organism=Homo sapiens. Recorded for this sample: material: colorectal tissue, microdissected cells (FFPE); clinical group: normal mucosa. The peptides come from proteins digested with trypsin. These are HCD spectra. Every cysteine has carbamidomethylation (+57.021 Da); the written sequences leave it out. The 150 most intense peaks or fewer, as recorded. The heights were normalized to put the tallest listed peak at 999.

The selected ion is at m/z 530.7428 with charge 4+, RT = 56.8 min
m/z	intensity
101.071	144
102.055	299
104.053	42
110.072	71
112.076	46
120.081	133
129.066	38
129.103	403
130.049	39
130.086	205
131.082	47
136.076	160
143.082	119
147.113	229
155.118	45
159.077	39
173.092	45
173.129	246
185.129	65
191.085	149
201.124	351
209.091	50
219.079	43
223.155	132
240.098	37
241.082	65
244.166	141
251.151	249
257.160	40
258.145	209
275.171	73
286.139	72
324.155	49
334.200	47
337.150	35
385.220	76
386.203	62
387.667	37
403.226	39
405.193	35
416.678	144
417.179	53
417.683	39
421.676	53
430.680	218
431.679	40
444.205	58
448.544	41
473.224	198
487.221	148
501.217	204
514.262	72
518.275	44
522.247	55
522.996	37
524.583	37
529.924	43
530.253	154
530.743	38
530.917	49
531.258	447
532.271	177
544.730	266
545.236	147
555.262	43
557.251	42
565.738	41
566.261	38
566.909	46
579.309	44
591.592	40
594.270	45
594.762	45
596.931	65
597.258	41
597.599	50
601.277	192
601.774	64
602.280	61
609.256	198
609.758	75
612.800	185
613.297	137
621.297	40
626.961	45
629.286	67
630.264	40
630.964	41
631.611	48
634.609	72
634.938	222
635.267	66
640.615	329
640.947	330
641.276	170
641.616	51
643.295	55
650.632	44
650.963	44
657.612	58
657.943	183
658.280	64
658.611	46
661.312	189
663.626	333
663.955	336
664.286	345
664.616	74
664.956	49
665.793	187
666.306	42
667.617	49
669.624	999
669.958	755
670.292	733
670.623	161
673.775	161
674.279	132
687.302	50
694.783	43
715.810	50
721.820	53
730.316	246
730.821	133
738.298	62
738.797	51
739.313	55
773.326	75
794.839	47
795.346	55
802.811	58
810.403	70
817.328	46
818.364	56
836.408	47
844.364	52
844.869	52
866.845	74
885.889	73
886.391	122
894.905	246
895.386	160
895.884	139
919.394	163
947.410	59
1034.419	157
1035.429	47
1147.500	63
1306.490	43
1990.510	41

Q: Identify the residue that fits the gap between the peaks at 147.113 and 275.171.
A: Here the gap is 128.058, a match for glutamine (Q) with its residue mass of 128.059.

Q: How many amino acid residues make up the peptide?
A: Its length is 17 residues.

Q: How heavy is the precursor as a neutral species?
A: 2118.942 Da, from (m/z − 1.00728) × 4.

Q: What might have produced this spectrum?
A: LSMTCRSHLDEEEEQQK - 0.99

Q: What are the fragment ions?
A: 101.07 immonium Q, 102.06 immonium E, 104.05 immonium M, 110.07 immonium H, 129.10 y_1-H2O, 130.09 y_1-NH3, 147.11 y_1, 173.13 a_2, 191.09 int SM-CO, 201.12 b_2, 219.08 int SM, 223.16 int HL-CO, 251.15 int HL, 257.16 y_2-H2O, 258.15 y_2-NH3, 275.17 y_2, 385.22 y_3-H2O, 386.20 y_3-NH3, 403.23 y_3, 444.21 b_11^3, 487.22 b_8^2, 514.26 y_4-H2O, 530.74 parent^4, 565.74 y_9-NH3^2, 596.93 y_14^3, 601.28 b_10^2, 601.77 b_10^2 iso1, 602.28 b_10^2 iso2, 640.62 y_15^3, 640.95 y_15^3 iso1, 641.28 y_15^3 iso2, 641.62 y_15^3 iso3, 643.30 y_5-H2O, 661.31 y_5, 665.79 b_11^2, 669.62 y_16^3, 669.96 y_16^3 iso1, 670.29 y_16^3 iso2, 670.62 y_16^3 iso3, 730.32 b_12^2, 730.82 b_12^2 iso1, 773.33 y_6-NH3, 794.84 b_13^2, 795.35 b_13^2 iso1, 818.36 b_7-H2O, 844.36 y_13^2, 844.87 y_13^2 iso1, 885.89 y_14-H2O^2, 886.39 y_14-NH3^2, 894.91 y_14^2, 919.39 y_7, 1034.42 y_8, 1035.43 y_8 iso1, 1147.50 y_9

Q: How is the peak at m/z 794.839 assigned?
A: At m/z 794.839 the ion is b_13^2, which denotes the first 13 residues (LSMTCRSHLDEEE), charge 2+.